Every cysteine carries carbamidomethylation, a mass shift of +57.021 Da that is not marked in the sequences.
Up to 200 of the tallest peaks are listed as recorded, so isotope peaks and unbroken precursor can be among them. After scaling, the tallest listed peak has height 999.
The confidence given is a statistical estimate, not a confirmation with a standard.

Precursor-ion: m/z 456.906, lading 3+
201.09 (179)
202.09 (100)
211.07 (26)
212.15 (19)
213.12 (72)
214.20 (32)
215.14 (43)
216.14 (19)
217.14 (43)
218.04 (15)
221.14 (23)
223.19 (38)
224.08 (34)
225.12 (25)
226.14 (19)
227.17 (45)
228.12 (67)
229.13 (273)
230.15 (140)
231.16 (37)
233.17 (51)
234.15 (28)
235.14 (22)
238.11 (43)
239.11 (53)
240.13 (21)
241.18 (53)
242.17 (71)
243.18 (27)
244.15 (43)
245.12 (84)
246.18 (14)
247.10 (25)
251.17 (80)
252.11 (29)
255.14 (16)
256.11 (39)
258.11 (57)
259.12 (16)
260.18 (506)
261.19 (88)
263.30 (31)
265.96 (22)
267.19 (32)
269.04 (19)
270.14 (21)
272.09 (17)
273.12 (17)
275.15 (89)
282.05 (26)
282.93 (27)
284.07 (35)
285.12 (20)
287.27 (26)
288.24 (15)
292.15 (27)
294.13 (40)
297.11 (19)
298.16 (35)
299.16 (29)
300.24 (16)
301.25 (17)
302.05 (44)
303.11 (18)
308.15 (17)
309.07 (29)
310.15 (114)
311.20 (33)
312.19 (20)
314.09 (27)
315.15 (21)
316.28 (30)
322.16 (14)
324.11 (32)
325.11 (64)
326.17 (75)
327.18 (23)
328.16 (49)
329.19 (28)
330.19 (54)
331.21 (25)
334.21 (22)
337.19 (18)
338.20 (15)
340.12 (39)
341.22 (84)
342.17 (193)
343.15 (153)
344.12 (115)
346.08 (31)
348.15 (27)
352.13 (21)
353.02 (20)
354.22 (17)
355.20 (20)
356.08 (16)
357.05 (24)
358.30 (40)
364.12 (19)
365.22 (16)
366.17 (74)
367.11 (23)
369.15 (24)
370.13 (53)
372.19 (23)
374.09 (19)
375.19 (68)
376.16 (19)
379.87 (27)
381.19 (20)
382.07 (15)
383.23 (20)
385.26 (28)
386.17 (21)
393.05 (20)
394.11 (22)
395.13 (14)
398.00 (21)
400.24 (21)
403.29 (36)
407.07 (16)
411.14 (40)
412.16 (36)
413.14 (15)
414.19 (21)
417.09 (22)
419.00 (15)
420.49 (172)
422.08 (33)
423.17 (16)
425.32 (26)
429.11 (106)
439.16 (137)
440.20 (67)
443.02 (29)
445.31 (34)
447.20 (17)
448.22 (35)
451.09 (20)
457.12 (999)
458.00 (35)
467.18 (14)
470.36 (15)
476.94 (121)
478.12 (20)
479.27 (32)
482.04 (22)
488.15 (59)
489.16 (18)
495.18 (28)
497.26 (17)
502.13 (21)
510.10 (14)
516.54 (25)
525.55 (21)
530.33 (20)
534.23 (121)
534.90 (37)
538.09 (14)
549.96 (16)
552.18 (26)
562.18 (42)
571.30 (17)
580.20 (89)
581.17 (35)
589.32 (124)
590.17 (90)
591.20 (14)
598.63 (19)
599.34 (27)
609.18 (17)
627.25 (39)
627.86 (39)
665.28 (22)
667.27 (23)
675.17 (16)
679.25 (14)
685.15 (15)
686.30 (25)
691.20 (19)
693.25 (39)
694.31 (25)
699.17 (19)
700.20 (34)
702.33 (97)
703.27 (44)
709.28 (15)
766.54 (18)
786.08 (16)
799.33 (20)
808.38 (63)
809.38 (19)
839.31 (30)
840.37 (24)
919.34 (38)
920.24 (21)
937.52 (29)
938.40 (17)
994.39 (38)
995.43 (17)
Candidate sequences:
- DGEDLHLTIDIK (very strong)
Chemical formula: C59H97N15O22
Bonds covered: 8 of 11
Measured neutral mass: 1367.696 Da
Stretches of unproven order: D1-E3, I11-K12
Identified fragments:
260.18,y2
375.19,y3
488.15,y4
589.32,y5
702.33,y6
420.49,y7^2+
476.94,y8^2+
534.23,y9^2+
302.05,b3
417.09,b4
667.27,b6
242.17,y2-18
325.11,b6-18^2+
376.16,y3 isotope
489.16,y4 isotope
703.27,y6 isotope

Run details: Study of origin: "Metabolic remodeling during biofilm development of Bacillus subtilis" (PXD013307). Sample from Bacillus subtilis subsp. subtilis NCIB 3610 = ATCC 6051 = DSM 10. Sample conditions: strain: NCIB 3610; material: pellicle biofilm cells; time: 32 h. Digestion was done with trypsin. These are HCD spectra. Fragments were measured at unit resolution, so match them within 0.5 m/z.